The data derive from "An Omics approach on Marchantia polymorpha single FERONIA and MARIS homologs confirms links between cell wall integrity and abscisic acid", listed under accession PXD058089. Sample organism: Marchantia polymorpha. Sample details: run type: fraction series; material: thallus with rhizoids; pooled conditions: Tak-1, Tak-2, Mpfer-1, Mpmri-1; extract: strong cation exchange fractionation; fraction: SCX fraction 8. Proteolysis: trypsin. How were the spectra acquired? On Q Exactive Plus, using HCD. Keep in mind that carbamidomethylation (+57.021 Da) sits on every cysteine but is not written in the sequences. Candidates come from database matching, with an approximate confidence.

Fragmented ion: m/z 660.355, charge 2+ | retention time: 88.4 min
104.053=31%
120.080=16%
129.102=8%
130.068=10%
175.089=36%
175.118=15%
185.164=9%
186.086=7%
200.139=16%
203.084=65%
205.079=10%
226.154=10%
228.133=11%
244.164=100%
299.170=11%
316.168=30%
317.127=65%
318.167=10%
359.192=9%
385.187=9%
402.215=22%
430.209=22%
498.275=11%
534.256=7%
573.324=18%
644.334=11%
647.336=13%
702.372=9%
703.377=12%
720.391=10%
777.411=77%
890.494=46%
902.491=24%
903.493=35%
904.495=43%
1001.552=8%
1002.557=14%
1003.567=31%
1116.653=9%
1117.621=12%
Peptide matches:
  MANLLGFTLDPK [99%]
Calculated mass: 1318.6955 Da; Bond coverage: 8 of 11; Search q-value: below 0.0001; Observed mass: 1318.695 Da; Residues the ladder does not order: M1-A2, T8-L9, P11-K12
Peak identities:
mz,ion
244.16,y2
359.19,y3
573.32,y5
720.39,y6
777.41,y7
890.49,y8
1117.62,y10
203.08,b2
317.13,b3
430.21,b4
129.10,y1-H2O
226.15,y2-H2O
702.37,y6-H2O
175.09,a2
402.22,a4
186.09,int AN
200.14,int NL-CO
228.13,int NL
299.17,int ANL
104.05,imm M
120.08,imm F